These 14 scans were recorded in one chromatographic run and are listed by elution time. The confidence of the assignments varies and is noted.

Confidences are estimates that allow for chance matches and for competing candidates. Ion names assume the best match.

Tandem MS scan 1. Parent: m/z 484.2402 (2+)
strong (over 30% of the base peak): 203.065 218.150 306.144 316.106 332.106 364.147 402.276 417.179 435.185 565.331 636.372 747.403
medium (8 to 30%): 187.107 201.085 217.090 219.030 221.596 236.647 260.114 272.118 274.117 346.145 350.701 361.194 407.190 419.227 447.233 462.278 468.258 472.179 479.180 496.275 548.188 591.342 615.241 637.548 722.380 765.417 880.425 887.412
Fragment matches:
y2: 218.150
y4: 402.276
y5: 565.331
y6: 636.372
y7: 765.417
y8: 880.425
b2: 203.065
b3: 332.106
y7-H2O: 747.403
b5-H2O: 548.188
internal EA: 201.085
internal AYA: 306.144
internal EAY: 364.147
internal AYAI: 419.227
internal EAYA: 435.185
internal DEAY: 479.180
Candidate: SDEAYAIAK
Confidence: 99%
Molecular formula: C42H66N10O16

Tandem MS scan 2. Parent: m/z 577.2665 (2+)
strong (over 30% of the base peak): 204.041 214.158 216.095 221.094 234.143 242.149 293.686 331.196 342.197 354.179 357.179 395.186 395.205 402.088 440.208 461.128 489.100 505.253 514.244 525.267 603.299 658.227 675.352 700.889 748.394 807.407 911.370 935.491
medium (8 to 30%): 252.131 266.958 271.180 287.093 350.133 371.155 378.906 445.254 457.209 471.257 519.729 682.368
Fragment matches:
y5: 603.299
y7: 807.407
b2: 216.095
y4-NH3: 471.257
y7-H2O++: 395.205
Candidate: SQMFGDNVQK
Confidence: 45%

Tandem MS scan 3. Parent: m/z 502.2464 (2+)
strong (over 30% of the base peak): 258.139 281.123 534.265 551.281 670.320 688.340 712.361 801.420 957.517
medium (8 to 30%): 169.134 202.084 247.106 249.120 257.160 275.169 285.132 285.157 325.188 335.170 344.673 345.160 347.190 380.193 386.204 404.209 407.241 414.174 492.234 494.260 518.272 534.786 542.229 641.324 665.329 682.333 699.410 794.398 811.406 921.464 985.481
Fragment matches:
y3: 347.190
y4: 494.260
y5: 641.324
y6: 712.361
b3-H2O: 345.160
b4-H2O: 492.234
a3: 335.170
Candidate: QYAFFAEK
Confidence: 99%
Molecular formula: C49H66N10O13
Protein's organism: Rattus norvegicus

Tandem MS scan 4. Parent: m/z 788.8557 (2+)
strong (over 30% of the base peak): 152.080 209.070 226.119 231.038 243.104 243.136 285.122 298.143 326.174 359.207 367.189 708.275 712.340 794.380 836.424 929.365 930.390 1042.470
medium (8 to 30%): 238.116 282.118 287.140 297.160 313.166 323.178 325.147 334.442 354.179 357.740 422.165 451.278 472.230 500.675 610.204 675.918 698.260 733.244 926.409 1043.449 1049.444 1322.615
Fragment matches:
y8: 929.365
y9: 1042.470
b4: 422.165
b7-NH3: 794.380
Candidate: YGNSIIYNMSSDGR
Confidence: 60%

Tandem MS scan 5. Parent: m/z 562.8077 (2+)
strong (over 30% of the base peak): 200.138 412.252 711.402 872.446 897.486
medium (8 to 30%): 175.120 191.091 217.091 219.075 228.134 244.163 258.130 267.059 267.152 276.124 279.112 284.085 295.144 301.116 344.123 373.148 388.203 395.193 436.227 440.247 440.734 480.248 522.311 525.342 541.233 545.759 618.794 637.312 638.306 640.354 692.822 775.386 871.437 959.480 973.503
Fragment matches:
y2: 244.163
y4: 412.252
y5: 525.342
y6: 640.354
y7: 711.402
y8: 897.486
b2: 228.134
y8-H2O++: 440.247
y8-NH3++: 440.734
a2: 200.138
internal WAD: 373.148
Candidate: NIWADIPAPK
Confidence: 99%
Molecular formula: C53H81N13O14
Protein's organism: Rattus norvegicus

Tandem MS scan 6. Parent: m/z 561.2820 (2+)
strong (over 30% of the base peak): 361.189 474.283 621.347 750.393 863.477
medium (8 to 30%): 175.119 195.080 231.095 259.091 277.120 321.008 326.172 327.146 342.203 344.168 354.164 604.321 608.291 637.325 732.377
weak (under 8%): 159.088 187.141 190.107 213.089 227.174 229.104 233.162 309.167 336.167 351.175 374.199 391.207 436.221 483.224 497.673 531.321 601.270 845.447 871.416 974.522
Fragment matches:
y1: 175.119
y3: 474.283
y4: 621.347
y5: 750.393
y6: 863.477
b2: 259.091
y2-NH3: 344.168
y4-NH3: 604.321
y5-H2O: 732.377
y7-H2O: 974.522
b3-H2O: 354.164
a2: 231.095
internal EF: 277.120
Candidate: EEIEFLWR
Confidence: 99%
Molecular formula: C53H76N12O15

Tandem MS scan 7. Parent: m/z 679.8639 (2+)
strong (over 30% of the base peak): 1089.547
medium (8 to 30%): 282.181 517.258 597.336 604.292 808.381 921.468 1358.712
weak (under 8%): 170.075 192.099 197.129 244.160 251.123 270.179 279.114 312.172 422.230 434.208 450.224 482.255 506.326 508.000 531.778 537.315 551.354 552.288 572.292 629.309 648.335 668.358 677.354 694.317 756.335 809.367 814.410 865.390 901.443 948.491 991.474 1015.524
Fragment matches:
y4: 517.258
y5: 604.292
y7: 808.381
y8: 921.468
y10: 1089.547
b3: 270.179
b6: 551.354
internal IPA: 282.181
Candidate: VGIPALGFSPMNR
Confidence: 85%
Molecular formula: C61H99N17O16S

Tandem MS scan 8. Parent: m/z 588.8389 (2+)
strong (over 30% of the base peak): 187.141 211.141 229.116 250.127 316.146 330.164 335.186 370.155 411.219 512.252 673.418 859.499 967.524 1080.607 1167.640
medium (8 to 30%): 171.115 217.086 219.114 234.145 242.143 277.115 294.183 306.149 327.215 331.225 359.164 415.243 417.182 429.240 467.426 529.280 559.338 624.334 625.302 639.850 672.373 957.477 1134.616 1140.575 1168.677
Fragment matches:
y6: 673.418
y7: 859.499
b2: 171.115
Candidate: VAFWTQLLAK
Confidence: 70%

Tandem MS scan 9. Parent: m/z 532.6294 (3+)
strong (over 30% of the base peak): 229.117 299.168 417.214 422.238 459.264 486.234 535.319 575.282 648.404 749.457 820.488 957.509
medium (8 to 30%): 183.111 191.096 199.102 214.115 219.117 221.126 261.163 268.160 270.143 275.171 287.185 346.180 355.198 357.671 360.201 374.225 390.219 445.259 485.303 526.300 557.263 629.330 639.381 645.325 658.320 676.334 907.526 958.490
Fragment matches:
y3: 360.201
y4: 459.264
y10: 957.509
b3: 299.168
b5: 526.300
b6: 639.381
Candidate: [Carbamyl]-GVVNILPGSGSLVGQR
Confidence: 35%

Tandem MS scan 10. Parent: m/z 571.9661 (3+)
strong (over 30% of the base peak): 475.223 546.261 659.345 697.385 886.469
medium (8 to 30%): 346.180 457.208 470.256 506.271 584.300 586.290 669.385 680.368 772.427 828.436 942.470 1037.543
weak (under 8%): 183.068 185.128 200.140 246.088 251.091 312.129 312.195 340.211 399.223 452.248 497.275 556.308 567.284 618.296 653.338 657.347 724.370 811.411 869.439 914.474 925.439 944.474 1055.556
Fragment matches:
y3: 346.180
y4: 475.223
y5: 546.261
y6: 659.345
y7: 772.427
y8: 886.469
b4: 399.223
b5: 470.256
b6: 584.300
b7: 697.385
b8: 828.436
b9: 942.470
b10: 1055.556
y4-H2O: 457.208
y8-NH3: 869.439
b5-H2O: 452.248
b6-NH3: 567.284
b7-NH3: 680.368
b8-NH3: 811.411
b9-NH3: 925.439
b10-H2O: 1037.543
a6: 556.308
a9: 914.474
internal LA: 185.128
internal MN: 246.088
Candidate: SPLTANLMNLLAENGR
Confidence: 99%
Molecular formula: C72H124N22O24S

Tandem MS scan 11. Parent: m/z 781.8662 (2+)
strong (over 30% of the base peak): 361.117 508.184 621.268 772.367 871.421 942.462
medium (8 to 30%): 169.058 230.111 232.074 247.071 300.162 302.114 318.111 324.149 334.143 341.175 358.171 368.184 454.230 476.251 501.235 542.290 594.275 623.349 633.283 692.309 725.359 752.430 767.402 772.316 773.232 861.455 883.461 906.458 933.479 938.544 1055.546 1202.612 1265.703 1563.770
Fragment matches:
y6: 772.367
y7: 871.421
y8: 942.462
y9: 1055.546
y10: 1202.612
b2: 232.074
b3: 361.117
b4: 508.184
b5: 621.268
b6: 692.309
Candidate: [Carbamyl]-GMEFLAVPSSYYR
Confidence: 90%
Molecular formula: C71H103N17O21S
Protein's organism: Rattus norvegicus

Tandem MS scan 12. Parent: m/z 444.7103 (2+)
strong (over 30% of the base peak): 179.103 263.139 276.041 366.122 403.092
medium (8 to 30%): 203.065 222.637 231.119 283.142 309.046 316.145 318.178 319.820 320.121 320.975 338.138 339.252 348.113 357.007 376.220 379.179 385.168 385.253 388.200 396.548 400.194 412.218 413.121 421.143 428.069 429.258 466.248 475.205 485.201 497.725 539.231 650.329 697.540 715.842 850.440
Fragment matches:
y2: 263.139
y3: 376.220
b2: 203.065
b3: 366.122
b3-H2O: 348.113
a3: 338.138
Candidate: SDYFIPF
Confidence: 90%
Molecular formula: C45H57N7O12

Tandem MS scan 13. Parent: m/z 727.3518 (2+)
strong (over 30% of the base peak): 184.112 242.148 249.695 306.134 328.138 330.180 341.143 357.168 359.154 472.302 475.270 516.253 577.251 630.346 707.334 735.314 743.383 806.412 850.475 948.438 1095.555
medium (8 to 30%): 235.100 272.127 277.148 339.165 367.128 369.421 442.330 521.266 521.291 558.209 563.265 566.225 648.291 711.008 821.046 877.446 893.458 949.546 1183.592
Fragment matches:
y5: 707.334
y6: 806.412
y7: 877.446
y9: 1095.555
b2: 272.127
b3: 359.154
b5: 577.251
b6: 648.291
b3-H2O: 341.143
internal AAV: 242.148
Candidate: [Carbamyl]-DLSFAAVSFYYK
Confidence: 40%

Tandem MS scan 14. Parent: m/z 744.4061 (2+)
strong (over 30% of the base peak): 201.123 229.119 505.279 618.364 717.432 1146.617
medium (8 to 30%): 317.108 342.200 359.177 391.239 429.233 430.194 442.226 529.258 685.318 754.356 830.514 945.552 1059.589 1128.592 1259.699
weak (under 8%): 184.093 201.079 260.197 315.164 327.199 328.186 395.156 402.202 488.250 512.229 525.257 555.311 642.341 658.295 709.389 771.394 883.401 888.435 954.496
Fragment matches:
y2: 260.197
y3: 391.239
y4: 505.279
y5: 618.364
y6: 717.432
y7: 830.514
y8: 945.552
y9: 1059.589
y10: 1146.617
y11: 1259.699
b2: 229.119
b3: 342.200
b4: 429.233
b6: 658.295
b7: 771.394
y4-NH3: 488.250
y10-H2O: 1128.592
b7-NH3: 754.356
a2: 201.123
internal LSN: 315.164
internal SND: 317.108
internal VIN: 327.199
internal DLV: 328.186
internal INM: 359.177
internal LSND: 430.194
internal NDLV: 442.226
Candidate: DILSNDLVINMLK
Confidence: 99%
Molecular formula: C65H114N16O21S
Protein's organism: Rattus norvegicus

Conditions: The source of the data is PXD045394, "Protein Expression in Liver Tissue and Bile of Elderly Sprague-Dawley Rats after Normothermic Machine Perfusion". Derived from Rattus norvegicus. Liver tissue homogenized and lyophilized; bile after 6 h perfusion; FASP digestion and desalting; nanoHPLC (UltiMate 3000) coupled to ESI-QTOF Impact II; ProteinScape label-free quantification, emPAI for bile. Recorded for this sample: strain: Sprague-Dawley; material: liver tissue. For digestion, trypsin was used. Tandem mass spectra were obtained on impact II.